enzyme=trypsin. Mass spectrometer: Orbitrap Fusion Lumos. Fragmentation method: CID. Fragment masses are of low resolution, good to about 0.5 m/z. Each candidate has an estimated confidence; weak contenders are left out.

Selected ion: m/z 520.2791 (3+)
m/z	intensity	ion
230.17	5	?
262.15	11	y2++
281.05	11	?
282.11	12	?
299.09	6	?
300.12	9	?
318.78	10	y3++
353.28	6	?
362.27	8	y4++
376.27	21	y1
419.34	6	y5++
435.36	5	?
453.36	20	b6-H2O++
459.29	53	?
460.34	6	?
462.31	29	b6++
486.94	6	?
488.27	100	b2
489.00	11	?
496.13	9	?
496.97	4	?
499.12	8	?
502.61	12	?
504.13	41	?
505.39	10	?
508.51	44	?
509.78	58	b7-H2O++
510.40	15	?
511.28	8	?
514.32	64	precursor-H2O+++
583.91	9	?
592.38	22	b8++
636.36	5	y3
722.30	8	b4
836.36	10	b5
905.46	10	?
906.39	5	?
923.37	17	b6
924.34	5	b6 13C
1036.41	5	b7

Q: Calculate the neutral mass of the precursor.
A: 1557.815 Da = 3 × (m/z − 1.00728).

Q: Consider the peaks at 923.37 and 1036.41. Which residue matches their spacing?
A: They sit 113.04 apart, and that matches leucine or isoleucine (L/I) (residue mass 113.08).

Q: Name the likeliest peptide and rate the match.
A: (tmt)-EEAYNSLM(ox)K(tmt)
Posterior probability: 99%

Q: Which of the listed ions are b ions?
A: b2, b4, b5, b6, b7 and b8.

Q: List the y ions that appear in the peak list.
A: y1, y2, y3, y4 and y5.

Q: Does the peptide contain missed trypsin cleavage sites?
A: No missed cleavages.

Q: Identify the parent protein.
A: Leucine-rich PPR motif-containing protein, mitochondrial (LRPPRC, P42704), residues 1318 to 1326.